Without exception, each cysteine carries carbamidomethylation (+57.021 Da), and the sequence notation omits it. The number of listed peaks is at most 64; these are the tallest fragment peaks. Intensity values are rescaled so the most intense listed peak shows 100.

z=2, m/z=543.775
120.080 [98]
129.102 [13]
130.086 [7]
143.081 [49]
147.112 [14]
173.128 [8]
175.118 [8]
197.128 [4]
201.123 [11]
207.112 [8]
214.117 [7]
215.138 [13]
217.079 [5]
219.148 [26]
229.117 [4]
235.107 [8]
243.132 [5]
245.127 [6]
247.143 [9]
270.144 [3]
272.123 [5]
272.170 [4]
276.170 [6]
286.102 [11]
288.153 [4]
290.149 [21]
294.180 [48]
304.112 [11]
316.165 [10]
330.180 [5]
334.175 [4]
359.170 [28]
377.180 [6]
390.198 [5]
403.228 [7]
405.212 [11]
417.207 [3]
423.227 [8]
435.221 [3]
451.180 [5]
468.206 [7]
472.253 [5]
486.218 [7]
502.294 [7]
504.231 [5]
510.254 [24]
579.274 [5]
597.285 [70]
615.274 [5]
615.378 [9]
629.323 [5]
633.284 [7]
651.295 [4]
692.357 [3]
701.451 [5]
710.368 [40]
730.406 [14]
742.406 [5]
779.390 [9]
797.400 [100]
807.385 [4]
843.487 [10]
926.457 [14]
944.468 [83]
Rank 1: (+43.01)-VFSLSSEFK (prob. 99%)
Modified residues: carbamylation on the N-terminus
Formula: C50H75N11O16
Theoretical neutral mass: 1085.5393 Da
Share of listed intensity explained: 78%
Taxon: Homo sapiens
Peak labels: 120.080 -> imm. F | 129.102 -> y1-18 | 130.086 -> y1-17 | 143.081 -> b1 | 147.112 -> y1 | 173.128 -> SL-28 internal | 201.123 -> SL internal | 207.112 -> FS-28 internal | 217.079 -> SE internal | 235.107 -> FS internal | 270.144 -> SLS-18 internal | 276.170 -> y2-18 | 286.102 -> SSE-18 internal | 288.153 -> SLS internal | 290.149 -> b2 | 294.180 -> y2 | 304.112 -> SSE internal | 359.170 -> b3-18 | 377.180 -> b3 | 390.198 -> y7-18^2 | 405.212 -> y3-18 | 423.227 -> y3 | 435.221 -> FSLS internal | 451.180 -> SSEF internal | 472.253 -> b4-18 | 510.254 -> y4 | 579.274 -> y5-18 | 597.285 -> y5 | 692.357 -> y6-18 | 710.368 -> y6 | 779.390 -> y7-18 | 797.400 -> y7 | 926.457 -> y8-18 | 944.468 -> y8

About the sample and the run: Source organism: Homo sapiens. Sample details: run type: fraction series; strain: HEK293; material: cells; dose: 1 mg peptide; fraction: 01. The digest was prepared with trypsin. Fragmentation was done with HCD.